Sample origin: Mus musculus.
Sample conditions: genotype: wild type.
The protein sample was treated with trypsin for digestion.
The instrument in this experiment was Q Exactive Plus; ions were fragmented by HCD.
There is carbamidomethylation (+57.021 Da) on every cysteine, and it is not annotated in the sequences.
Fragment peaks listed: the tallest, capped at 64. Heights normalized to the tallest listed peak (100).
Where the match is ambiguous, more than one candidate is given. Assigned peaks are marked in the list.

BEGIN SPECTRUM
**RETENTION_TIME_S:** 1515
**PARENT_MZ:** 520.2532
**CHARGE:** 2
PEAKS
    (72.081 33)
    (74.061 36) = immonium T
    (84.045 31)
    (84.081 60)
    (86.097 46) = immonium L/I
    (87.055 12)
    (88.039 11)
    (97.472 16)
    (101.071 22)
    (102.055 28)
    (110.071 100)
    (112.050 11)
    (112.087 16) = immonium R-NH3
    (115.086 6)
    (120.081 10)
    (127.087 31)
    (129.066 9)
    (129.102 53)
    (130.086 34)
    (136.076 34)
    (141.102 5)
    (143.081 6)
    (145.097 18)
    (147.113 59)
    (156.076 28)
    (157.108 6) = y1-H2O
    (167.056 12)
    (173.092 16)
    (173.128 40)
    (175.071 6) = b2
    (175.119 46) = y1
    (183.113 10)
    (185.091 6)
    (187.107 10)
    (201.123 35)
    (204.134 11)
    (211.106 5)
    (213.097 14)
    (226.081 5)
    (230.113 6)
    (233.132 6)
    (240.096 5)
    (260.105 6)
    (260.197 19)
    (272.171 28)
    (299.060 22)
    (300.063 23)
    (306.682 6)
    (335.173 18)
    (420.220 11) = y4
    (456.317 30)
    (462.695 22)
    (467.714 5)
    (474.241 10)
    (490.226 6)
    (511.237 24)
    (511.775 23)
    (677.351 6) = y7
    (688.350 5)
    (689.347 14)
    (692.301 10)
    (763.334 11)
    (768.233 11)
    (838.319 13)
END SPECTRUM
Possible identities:
#1 SSSTGSIASSR 0.40
Neutral mass: 1038.492 Da